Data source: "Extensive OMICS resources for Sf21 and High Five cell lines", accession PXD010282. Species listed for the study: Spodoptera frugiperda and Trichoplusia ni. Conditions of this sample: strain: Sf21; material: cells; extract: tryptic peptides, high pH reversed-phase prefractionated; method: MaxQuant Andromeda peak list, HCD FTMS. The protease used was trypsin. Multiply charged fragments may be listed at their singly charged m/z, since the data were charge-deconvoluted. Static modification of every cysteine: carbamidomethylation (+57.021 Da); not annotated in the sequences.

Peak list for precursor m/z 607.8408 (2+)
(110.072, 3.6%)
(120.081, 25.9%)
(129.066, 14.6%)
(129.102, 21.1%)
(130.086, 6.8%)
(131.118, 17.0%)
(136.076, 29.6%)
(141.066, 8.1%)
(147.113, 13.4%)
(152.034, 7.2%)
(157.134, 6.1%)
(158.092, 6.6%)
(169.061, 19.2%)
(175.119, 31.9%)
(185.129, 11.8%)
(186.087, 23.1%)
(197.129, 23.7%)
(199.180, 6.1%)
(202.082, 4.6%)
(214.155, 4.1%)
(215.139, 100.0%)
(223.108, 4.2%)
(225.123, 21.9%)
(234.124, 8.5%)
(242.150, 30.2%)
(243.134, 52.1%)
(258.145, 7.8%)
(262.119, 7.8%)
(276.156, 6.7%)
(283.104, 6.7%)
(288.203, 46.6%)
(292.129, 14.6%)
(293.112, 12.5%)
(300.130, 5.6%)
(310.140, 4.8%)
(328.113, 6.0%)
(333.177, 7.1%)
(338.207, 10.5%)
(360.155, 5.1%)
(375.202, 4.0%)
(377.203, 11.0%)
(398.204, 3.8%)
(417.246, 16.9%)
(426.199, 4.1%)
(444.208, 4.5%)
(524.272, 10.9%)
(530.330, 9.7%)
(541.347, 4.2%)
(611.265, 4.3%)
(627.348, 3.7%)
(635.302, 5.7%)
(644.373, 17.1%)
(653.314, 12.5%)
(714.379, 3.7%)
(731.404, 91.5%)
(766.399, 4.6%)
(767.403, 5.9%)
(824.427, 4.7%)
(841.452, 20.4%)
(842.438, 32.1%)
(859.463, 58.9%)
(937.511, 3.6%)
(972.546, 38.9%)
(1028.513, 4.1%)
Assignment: ELLQSNIEIR
Posterior probability: 0.99
Modifications: none | Elemental formula: C52H91N15O18 | Monoisotopic mass: 1213.6667 Da | Mass error: +0.3 ppm | Share of listed intensity explained: 59% | Bond coverage: 8 of 9 | Protein match: SFRICE_008282 (LOC118273681, A0A2H1WYQ0) | Position in protein: 64-73 | Taxon: Spodoptera frugiperda | Measured neutral mass: 1213.667 Da
What each peak is: 175.12 [y1], 288.20 [y2], 417.25 [y3], 530.33 [y4], 644.37 [y5], 731.40 [y6], 859.46 [y7], 972.55 [y8], 243.13 [b2], 158.09 [y1-NH3], 627.35 [y5-NH3], 714.38 [y6-NH3], 841.45 [y7-H2O], 842.44 [y7-NH3], 225.12 [b2-H2O], 338.21 [b3-H2O], 215.14 [a2], 202.08 [SN internal], 214.16 [LQ-CO internal], 242.15 [LQ internal], 444.21 [SNIE internal]